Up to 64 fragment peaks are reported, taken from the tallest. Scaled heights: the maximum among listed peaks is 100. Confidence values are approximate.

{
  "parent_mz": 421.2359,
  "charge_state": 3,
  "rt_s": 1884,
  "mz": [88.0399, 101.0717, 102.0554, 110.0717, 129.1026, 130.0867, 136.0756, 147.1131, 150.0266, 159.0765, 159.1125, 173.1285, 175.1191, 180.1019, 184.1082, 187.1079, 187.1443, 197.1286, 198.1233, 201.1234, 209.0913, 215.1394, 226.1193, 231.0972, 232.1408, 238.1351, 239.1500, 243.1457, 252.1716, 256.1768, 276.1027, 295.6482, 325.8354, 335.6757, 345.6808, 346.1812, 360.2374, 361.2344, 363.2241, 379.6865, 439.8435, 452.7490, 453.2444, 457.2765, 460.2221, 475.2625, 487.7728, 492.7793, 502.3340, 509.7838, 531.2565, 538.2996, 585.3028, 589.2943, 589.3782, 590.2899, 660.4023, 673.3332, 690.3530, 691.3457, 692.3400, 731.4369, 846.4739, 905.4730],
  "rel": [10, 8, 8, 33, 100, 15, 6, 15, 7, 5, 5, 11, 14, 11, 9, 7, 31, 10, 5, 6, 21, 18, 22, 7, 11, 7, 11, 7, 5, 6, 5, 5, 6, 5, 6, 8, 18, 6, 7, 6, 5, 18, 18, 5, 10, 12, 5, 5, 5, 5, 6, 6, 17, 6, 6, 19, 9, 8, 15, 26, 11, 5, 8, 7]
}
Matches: {"IM[+15.9949]QAAAASNLKK": "90%"}
Error: -0.1 ppm; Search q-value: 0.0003; Measured neutral mass: 1260.686 Da; Order taken from the database: I1-A4, N9-K11
Ions assigned:
immonium Q: 101.0717
y1-H2O+: 129.1026
y1-NH3+: 130.0867
y1+: 147.1131
b2-CH4SO+: 197.1286
b4+: 460.2221
y10-NH3++: 492.7793
y4+: 502.3340
b5+: 531.2565
b6-CH4SO+: 538.2996
y6+: 660.4023
b7+: 673.3332
y7+: 731.4369
Likely interfering peptide: NKITITNDKGR (3+, m/z 420.57): y1+ 175.1191, y2+ 232.1408, b2+ 243.1457, y3+ 360.2374, b4+ 457.2765, y4+ 475.2625, y6+ 690.3530

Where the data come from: The sample was obtained from Arabidopsis thaliana. Recorded for this sample: material: seedlings; time: 8 days growth, 6 h biotin labelling; medium: liquid medium; extract: streptavidin-purified biotinylated proteins, on-bead trypsin digest. Proteins were subjected to digestion with trypsin. Source instrument: Q Exactive Plus.